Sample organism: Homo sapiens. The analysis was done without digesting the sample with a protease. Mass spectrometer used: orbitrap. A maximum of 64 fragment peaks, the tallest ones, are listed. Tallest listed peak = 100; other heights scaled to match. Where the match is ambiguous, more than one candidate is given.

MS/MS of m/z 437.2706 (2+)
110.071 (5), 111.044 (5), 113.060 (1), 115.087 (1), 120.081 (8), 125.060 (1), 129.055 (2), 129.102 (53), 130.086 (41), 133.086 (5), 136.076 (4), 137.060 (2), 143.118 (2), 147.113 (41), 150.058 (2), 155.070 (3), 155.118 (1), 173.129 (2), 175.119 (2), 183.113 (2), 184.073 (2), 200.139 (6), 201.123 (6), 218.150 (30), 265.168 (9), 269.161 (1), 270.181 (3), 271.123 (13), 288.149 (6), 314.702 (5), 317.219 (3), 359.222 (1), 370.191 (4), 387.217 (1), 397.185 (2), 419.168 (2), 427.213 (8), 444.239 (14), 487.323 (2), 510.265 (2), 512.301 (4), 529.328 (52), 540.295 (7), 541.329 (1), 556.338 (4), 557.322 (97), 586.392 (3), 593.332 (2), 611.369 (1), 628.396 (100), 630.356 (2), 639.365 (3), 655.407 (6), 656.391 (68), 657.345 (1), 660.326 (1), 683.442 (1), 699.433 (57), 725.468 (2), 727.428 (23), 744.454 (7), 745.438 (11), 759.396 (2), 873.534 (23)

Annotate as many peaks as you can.
- 147.11: y1
- 218.15: y2
- 317.22: y3
- 487.32: y5
- 586.39: y6
- 288.15: b2
- 387.22: b3
- 444.24: b4
- 557.32: b5
- 656.39: b6
- 727.43: b7
- 129.10: y1-H2O
- 130.09: y1-NH3
- 200.14: y2-H2O
- 201.12: y2-NH3
- 725.47: y7-NH3
- 271.12: b2-NH3
- 370.19: b3-NH3
- 427.21: b4-NH3
- 540.30: b5-NH3
- 639.37: b6-NH3
- 359.22: a3
- 529.33: a5
- 628.40: a6
- 699.43: a7
- 873.53: prec
- 270.18: internal-VGL

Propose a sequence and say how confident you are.
MRVGLVAK (confidence 0.99)

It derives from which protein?
Interleukin enhancer-binding factor 3 (ILF3, Q12906), residues 93 to 100.

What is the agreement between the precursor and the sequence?
m/z (calc) = 437.2706; error = +0.1 ppm.

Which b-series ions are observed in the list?
b2, b3, b4, b5, b6 and b7.

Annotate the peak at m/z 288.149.
The ion b2 gives the peak at m/z 288.149; it corresponds to the first 2 residues (MR), charge 1+.